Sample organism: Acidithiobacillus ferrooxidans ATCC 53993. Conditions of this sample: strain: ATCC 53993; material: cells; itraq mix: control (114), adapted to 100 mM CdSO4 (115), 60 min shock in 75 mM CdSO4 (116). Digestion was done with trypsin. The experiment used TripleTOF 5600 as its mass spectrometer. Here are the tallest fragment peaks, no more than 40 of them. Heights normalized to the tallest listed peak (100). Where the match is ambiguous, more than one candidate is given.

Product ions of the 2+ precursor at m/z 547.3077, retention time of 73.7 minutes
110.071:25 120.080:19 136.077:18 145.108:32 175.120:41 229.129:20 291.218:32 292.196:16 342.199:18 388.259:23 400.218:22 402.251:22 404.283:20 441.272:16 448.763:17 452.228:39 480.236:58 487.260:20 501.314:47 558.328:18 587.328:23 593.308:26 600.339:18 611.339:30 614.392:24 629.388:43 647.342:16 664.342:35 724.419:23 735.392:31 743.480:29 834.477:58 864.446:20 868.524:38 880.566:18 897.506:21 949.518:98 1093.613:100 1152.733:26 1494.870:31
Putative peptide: [iTRAQ4plex]-DGYLAAALR, probability 0.99
Modified residues: an iTRAQ 4-plex tag on the N-terminus
Precursor mass error: -3.7 ppm
Intensity explained: 37%
Backbone bonds with an ion: 6 of 8
Protein match: Glutamate--tRNA ligase 2 (gltX2, B5EL11)
Precursor neutral mass: 1092.601 Da
Residues the ladder does not order: G2-Y3, A7-L8
Explained peaks:
1093.613 → p
834.477 → y8
501.314 → y5
175.120 → y1
452.228 → a3
664.342 → b5
145.108 → cleaved tag
735.392 → b6
593.308 → b4
614.392 → y6
136.077 → immonium Y